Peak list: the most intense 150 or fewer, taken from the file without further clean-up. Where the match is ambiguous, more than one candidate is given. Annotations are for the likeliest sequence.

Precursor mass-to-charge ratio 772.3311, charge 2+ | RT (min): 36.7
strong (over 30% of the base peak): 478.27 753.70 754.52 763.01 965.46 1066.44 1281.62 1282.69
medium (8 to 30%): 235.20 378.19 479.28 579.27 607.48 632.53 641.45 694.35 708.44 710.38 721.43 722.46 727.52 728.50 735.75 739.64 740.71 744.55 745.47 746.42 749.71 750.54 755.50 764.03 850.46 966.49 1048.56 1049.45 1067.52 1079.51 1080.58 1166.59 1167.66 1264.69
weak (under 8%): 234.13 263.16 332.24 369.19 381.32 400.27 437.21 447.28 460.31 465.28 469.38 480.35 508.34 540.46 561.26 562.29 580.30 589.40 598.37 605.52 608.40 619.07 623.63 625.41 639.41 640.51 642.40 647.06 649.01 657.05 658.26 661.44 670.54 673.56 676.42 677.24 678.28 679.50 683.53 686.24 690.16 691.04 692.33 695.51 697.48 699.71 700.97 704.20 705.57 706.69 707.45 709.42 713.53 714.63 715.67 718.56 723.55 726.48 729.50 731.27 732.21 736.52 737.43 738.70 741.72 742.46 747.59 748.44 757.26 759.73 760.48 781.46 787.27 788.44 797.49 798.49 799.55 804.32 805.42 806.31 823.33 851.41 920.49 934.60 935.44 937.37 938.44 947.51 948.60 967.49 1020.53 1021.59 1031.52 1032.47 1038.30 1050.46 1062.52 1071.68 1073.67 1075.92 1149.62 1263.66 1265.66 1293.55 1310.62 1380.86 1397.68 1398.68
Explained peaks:
ion	m/z
y2	234.13
y3	381.32
y4	478.27
y5	607.48
y6	721.43
y7	850.46
y8	965.46
y9	1079.51
y10	1166.59
y11	1281.62
y11(2+)	641.45
b2	263.16
b3	378.19
b4	465.28
b5	579.27
b6	694.35
b7	823.33
b8	937.37
b9	1066.44
b11	1310.62
b12	1397.68
y4-18	460.31
y9-17	1062.52
y11-18(2+)	632.53
b4-18	447.28
b5-18	561.26
b7-17	806.31
b9-17	1049.45
b11-17	1293.55
a2	235.20
a4	437.21
prec-18(2+)	763.01
y4 13C	479.28
b5 13C	580.30
y5 13C	608.40
b6 13C	695.51
y6 13C	722.46
y7 13C	851.41
b8 13C	938.44
y8 13C	966.49
b9-17 13C	1050.46
b9 13C	1067.52
y9 13C	1080.58
y10 13C	1167.66
y11 13C	1282.69
b12 13C	1398.68
Top hit: YVDSNN(deam)ENEPFSK
ID confidence: 98%
Mods: deamidation on N6
Calculated mass: 1542.6474 Da
Bond coverage: 11 of 12
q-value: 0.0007
Stretches of unproven order: Y1-V2

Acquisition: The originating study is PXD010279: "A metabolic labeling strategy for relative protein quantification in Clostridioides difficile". The sample was sourced from Clostridioides difficile 630. Sample conditions: strain: 630Δerm; material: cells; extract: cytosolic protein fraction; medium: brain heart infusion (BHI) complex medium; time: late exponential phase; internal standard: 15N-labelled cells grown on 15N-CDCM. Digest: trypsin. Fragmentation: CID; instrument: LTQ Orbitrap Velos. MS2 resolution: low (0.5 m/z tolerance).